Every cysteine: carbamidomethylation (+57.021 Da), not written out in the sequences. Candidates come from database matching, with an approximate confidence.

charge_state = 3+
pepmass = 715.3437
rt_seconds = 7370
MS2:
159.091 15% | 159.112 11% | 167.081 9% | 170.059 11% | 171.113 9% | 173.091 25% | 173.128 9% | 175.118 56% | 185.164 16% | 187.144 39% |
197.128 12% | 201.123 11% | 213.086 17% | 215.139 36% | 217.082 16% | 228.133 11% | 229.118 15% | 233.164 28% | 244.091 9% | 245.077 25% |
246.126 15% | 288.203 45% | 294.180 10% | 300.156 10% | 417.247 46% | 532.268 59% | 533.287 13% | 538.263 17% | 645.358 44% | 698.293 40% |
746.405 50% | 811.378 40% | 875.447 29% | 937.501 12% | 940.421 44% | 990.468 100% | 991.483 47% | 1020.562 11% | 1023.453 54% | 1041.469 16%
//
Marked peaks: [(175.118, "y1 +R"), (288.203, "y2 +L"), (417.247, "y3 +E"), (532.268, "y4 +D"), (645.358, "y5 +L"), (746.405, "y6 +T"), (875.447, "y7 +E"), (990.468, "y8 +D"), (173.091, "b2 +TA"), (538.263, "b5 +LHD"), (698.293, "b6 +C"), (811.378, "b7 +L"), (940.421, "b8 +E"), (1041.469, "b9 +T"), (1023.453, "b9-H2O"), (187.144, "int(TI-CO)"), (197.128, "int(TI-H2O)"), (201.123, "int(ID-CO)"), (215.139, "int(TI)"), (217.082, "int(DE-CO)"), (229.118, "int(ID)"), (245.077, "int(DE)")]
Rank 1: TALHDCLETIDETLDELR
How sure: 99%
Molecular formula: C89H146N24O35S
Monoisotopic mass: 2143.0103 Da
Explained intensity: 76%
Bonds covered: 14 of 17
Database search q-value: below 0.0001
Residues the ladder does not order: T1-A2, L3-D5

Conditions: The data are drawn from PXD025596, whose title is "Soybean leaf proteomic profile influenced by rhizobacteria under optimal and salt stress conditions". Organism: Glycine max. Recorded for this sample: material: leaf; setting: growth chamber, vermiculite; time: 28 days after planting. Enzyme used for proteolysis: trypsin. The mass spectrometer was Q Exactive HF.